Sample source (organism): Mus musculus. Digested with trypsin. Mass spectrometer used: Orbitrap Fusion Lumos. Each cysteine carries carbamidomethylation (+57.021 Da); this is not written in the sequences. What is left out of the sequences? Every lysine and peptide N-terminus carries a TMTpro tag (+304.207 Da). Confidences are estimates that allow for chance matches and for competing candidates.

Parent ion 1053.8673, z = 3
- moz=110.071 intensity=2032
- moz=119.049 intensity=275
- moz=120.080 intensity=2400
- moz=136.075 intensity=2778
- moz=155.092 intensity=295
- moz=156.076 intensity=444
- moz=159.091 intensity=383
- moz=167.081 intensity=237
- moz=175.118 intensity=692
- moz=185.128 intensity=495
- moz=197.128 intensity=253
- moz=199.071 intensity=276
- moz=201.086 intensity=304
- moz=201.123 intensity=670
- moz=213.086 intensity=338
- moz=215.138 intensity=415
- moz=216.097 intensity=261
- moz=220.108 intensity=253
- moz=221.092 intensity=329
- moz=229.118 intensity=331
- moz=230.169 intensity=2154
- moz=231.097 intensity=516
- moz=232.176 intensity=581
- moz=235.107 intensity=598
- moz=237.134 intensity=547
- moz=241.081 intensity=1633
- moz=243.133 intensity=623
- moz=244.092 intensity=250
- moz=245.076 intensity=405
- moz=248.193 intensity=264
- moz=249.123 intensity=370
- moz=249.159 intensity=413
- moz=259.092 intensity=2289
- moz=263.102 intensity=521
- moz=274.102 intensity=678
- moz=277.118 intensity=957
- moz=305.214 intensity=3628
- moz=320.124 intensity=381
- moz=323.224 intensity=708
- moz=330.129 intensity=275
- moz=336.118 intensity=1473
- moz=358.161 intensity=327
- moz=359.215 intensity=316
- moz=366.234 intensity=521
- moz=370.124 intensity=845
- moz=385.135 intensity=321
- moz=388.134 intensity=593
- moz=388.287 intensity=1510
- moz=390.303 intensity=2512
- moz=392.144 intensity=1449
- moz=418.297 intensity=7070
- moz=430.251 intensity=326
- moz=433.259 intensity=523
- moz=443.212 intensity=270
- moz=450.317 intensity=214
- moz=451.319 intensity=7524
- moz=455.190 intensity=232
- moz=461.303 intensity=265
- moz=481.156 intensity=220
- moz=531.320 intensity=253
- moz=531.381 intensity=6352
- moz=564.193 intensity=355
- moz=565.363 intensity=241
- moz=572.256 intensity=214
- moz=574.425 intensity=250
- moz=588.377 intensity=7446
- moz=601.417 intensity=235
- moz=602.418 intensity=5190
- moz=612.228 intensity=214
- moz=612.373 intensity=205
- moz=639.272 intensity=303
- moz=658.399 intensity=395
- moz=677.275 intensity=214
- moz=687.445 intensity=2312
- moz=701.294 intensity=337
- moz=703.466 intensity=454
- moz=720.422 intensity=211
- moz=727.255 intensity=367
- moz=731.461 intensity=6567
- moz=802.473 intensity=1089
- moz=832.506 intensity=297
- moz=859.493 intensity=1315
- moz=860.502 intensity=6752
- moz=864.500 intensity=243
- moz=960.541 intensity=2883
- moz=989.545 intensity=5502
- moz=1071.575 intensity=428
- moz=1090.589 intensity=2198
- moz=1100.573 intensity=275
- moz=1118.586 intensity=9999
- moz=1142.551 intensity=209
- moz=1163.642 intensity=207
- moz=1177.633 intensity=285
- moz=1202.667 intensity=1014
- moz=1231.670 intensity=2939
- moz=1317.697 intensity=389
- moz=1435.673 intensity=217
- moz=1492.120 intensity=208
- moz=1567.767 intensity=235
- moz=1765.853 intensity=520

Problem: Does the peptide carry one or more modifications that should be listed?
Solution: No, none to report.

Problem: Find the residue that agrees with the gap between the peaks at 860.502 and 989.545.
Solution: A gap of 129.043 fits glutamate (E), residue mass 129.043.

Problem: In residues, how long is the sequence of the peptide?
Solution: Its length is 22 residues.

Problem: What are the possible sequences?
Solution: ILAEEEELYGDFEDLETGDVHK, probability 99%

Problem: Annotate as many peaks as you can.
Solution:
* 1118.586 = b7
* 451.319 = y1
* 588.377 = y2
* 418.297 = b1
* 860.502 = b5
* 731.461 = b4
* 531.381 = b2
* 989.545 = b6
* 602.418 = b3
* 305.214 = cleaved tag
* 1231.670 = b8
* 960.541 = y6
* 136.075 = Y immonium
* 390.303 = a1
* 120.080 = F immonium
* 687.445 = y3
* 259.092 = int EE
* 1090.589 = a7
* 110.071 = H immonium
* 241.081 = int EE-H2O
* 336.118 = int YGD
* 392.144 = int DFE
* 859.493 = y5
* 802.473 = y4
* 1202.667 = y8
* 277.118 = int FE
* 370.124 = int EEE-H2O
* 274.102 = int TGD
* 201.123 = int DL-CO
* 243.133 = int EL
* 235.107 = int DF-CO
* 388.134 = int EEE
* 237.134 = int VH
* 263.102 = int DF
* 1765.853 = y13
* 231.097 = int ET
* 185.128 = int LA
* 703.466 = a4
* 1071.575 = y7-H2O
* 215.138 = int EL-CO
* 245.076 = int ED
* 1317.697 = y9
* 320.124 = int GDF
* 249.123 = int FE-CO
* 213.086 = int ET-H2O
* 229.118 = int DL
* 221.092 = int YG
* 358.161 = int EDL
* 430.251 = y5++
* 201.086 = int AE
* 832.506 = a5
* 1100.573 = b7-H2O
* 330.129 = int AEE
* 443.212 = int LAEE
* 574.425 = a3

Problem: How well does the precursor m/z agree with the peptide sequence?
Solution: Theoretical m/z = 1053.8670, thus error = +0.3 ppm.

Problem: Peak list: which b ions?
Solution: b1, b2, b3, b4, b5, b6, b7 and b8.